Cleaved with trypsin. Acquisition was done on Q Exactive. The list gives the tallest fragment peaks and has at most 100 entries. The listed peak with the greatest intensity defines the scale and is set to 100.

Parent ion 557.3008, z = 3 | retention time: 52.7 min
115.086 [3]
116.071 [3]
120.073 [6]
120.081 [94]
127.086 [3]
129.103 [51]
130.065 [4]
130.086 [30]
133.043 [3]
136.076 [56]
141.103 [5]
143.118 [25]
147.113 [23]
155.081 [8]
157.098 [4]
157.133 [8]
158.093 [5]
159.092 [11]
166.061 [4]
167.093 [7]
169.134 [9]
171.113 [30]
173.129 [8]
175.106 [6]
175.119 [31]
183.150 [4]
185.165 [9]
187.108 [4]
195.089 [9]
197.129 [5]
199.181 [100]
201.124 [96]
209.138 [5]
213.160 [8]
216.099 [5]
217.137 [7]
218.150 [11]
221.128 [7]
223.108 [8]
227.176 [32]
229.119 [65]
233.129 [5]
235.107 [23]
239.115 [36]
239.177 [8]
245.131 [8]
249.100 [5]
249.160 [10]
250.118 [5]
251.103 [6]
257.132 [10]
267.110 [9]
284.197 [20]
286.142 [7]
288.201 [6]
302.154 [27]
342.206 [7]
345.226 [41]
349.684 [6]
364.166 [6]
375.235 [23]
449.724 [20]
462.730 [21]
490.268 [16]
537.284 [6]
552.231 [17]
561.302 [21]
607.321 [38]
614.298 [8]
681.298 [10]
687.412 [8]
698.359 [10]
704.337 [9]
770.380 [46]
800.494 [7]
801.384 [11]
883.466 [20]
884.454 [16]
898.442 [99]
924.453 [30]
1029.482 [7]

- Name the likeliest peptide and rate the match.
  * LILGLMMPPAHYDAK [confident, 99%]

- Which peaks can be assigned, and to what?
  147.113 y1, 218.150 y2, 167.093 y3^2, 704.337 y6, 801.384 y7, 898.442 y8, 449.724 y8^2, 1029.482 y9, 227.176 b2, 129.103 y1-18, 130.086 y1-17, 201.124 y2-17, 199.181 a2, 284.197 int(ILG), 302.154 int(GLM), 681.298 int(PPAHYD), 136.076 immonium Y

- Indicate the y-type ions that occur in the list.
  y1, y2, y3, y6, y7, y8 and y9.